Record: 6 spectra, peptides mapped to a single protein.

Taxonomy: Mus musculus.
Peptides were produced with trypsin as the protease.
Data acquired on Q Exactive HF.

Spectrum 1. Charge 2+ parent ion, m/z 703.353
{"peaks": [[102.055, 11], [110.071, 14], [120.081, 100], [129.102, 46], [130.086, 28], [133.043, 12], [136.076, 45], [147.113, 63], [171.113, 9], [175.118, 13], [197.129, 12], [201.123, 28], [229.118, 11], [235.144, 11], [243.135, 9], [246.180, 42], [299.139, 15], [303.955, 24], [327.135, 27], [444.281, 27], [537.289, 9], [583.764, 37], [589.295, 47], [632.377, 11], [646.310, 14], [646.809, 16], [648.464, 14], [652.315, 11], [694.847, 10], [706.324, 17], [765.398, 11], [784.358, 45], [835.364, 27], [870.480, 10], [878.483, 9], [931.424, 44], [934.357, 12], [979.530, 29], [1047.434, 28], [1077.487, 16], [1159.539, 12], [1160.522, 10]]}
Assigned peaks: {"y1": 147.113, "y2": 246.180, "y5": 632.377, "y7": 870.480, "y9++": 589.295, "y10++": 646.809, "b2": 229.118, "b7": 934.357, "b8": 1047.434, "b9": 1160.522, "y1-H2O": 129.102, "y1-NH3": 130.086, "a2": 201.123, "H immonium": 110.071, "F immonium": 120.081, "C(cam) immonium": 133.043}
Match: LDC(+57.02)FTHC(+57.02)LIVK
Certainty: 0.99
Runners-up: none in contention

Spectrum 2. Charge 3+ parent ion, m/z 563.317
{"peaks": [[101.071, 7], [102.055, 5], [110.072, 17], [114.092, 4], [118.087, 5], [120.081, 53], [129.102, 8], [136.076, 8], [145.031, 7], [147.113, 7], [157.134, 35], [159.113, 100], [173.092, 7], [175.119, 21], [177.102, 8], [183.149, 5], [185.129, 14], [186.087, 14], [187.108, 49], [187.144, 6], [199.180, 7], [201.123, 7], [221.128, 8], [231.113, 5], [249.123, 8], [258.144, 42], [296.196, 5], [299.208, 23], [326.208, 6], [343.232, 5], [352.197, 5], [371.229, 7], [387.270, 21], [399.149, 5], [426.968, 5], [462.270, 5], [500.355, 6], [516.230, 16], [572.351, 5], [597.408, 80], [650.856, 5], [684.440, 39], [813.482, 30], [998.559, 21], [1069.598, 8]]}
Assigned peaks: {"y1": 175.119, "y3": 387.270, "y4": 500.355, "y5": 597.408, "y5++": 299.208, "y6": 684.440, "y7": 813.482, "y9": 998.559, "y10": 1069.598, "b2": 187.108, "b3": 258.144, "b4": 371.229, "y8-H2O++": 462.270, "a2": 159.113, "a4": 343.232, "int(AI-CO)": 157.134, "int(TA)": 173.092, "int(AI)": 185.129, "int(GQ)": 186.087, "int(FT-CO)": 221.128, "int(FT-H2O)": 231.113, "int(FT)": 249.123, "Q immonium": 101.071, "E immonium": 102.055, "F immonium": 120.081}
Match: SVAIFTAGQESPIVLR
Certainty: 0.99
Runners-up: none in contention

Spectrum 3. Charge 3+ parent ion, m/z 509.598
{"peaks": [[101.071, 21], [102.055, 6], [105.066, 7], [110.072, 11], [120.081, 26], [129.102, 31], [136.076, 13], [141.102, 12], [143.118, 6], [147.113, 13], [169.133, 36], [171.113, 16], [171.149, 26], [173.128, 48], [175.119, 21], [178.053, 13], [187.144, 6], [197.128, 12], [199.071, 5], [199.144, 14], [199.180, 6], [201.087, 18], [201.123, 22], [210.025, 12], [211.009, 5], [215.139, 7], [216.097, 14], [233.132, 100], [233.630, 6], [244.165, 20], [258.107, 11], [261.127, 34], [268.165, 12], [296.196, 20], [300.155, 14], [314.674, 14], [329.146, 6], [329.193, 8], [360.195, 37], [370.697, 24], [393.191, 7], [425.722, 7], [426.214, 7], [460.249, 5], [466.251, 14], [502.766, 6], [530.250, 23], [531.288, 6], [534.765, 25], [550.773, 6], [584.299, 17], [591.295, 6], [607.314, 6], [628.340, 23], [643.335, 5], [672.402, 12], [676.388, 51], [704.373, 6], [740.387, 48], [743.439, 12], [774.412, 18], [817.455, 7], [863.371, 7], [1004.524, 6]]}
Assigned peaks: {"y1": 175.119, "y3": 393.191, "y4": 530.250, "y5": 643.335, "y6": 740.387, "y6++": 370.697, "y9++": 534.765, "y10++": 584.299, "b2": 261.127, "b3": 360.195, "y3-CH4SO": 329.193, "y4-CH4SO": 466.251, "y6-CH4SO": 676.388, "y7-NH3++": 426.214, "y9-CH4SO": 1004.524, "y9-CH4SO++": 502.766, "b2-CH4SO": 197.128, "b3-CH4SO": 296.196, "a2": 233.132, "int(VAE)": 300.155, "int(AEQ)": 329.146, "Q immonium": 101.071, "E immonium": 102.055, "H immonium": 110.072}
Match: M(+15.99)LVVAEQPLHAM(+15.99)R
Certainty: 0.99
Runners-up: none in contention

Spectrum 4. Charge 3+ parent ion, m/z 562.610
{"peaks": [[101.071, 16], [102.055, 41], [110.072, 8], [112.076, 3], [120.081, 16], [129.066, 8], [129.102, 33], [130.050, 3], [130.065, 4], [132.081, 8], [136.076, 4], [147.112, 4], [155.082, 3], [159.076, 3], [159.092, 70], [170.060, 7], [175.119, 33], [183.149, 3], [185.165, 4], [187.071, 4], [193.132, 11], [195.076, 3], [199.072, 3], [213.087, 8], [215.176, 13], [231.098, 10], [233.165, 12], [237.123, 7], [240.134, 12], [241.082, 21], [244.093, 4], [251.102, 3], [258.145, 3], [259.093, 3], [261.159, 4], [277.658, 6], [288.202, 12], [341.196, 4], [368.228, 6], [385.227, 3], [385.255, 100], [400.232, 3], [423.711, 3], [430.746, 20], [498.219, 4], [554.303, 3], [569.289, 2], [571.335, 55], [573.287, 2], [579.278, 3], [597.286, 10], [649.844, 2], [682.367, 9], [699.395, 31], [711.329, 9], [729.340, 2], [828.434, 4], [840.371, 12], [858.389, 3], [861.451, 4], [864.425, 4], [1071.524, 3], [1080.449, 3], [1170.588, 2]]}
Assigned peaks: {"y1": 175.119, "y2": 288.202, "y3": 385.255, "y3++": 193.132, "y4": 571.335, "y5": 699.395, "y6": 828.434, "y8": 1071.524, "y9": 1170.588, "y10++": 649.844, "b2": 259.093, "b6": 729.340, "b7": 858.389, "y3-NH3": 368.228, "y4-NH3": 554.303, "y4-NH3++": 277.658, "y5-NH3": 682.367, "b2-H2O": 241.082, "b4-H2O": 498.219, "b5-H2O": 597.286, "b6-H2O": 711.329, "b7-H2O": 840.371, "a1": 102.055, "a2": 231.098, "int(EK-H2O)": 240.134, "int(NE)": 244.093, "int(EK)": 258.145, "Q immonium": 101.071, "W immonium": 159.092}
Match: EEEKVNEEQWPLR
Certainty: 0.99
Runners-up: none in contention

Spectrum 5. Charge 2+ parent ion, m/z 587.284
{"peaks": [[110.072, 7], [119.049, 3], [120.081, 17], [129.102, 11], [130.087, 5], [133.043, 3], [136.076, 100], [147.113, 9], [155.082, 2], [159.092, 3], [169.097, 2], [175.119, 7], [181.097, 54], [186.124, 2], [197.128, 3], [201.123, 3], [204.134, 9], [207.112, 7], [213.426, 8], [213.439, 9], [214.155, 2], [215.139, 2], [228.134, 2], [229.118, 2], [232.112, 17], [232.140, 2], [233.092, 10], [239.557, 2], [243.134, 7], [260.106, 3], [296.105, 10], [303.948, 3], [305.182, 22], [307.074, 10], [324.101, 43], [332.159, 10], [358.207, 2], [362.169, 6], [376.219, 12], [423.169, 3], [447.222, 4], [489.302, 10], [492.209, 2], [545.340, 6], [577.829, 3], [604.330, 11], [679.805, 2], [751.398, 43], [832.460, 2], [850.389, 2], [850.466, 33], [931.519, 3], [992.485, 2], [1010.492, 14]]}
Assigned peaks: {"y1": 147.113, "y2": 204.134, "y3": 305.182, "y4": 376.219, "y5": 489.302, "y6": 604.330, "y7": 751.398, "y8": 850.466, "y9": 1010.492, "b2": 324.101, "b3": 423.169, "y1-H2O": 129.102, "y1-NH3": 130.087, "y2-H2O": 186.124, "y4-H2O": 358.207, "y8-H2O": 832.460, "y9-H2O": 992.485, "a2": 296.105, "int(DL-CO)": 201.123, "int(DL)": 229.118, "int(C(+57.02)V-CO)": 232.112, "int(C(+57.02)V)": 260.106, "int(VFD)": 362.169, "int(FDLA)": 447.222, "F immonium": 120.081, "C(cam) immonium": 133.043, "Y immonium": 136.076}
Match: YC(+57.02)VFDLATGK
Certainty: 0.99
Runners-up: none in contention

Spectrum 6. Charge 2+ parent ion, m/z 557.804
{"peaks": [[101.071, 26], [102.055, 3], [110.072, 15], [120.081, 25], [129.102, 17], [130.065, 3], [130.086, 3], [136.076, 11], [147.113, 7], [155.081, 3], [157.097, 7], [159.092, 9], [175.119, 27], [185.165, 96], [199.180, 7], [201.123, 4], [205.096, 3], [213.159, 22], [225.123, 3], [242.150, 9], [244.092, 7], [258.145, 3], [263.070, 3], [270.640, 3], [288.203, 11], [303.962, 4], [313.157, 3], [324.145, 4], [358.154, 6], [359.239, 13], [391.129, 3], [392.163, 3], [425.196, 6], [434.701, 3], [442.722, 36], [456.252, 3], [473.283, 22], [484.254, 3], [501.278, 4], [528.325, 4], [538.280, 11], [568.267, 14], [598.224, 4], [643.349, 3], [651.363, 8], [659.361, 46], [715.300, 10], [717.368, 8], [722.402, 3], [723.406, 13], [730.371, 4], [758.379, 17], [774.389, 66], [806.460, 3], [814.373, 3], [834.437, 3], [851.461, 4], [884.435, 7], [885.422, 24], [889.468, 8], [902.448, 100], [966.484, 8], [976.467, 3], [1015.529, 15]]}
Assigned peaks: {"y1": 175.119, "y2": 288.203, "y3": 359.239, "y4": 473.283, "y5": 659.361, "y6": 774.389, "y7": 902.448, "y8": 1015.529, "b2": 213.159, "y7-H2O": 884.435, "y7-NH3": 885.422, "y7-H2O++": 442.722, "a2": 185.165, "int(LQ)": 242.150, "int(QD)": 244.092, "Q immonium": 101.071, "W immonium": 159.092}
Match: VLQDWNALR
Certainty: 0.99
Runners-up: none in contention

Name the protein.
E3 ubiquitin-protein ligase UBR5 (Ubr5, Q80TP3).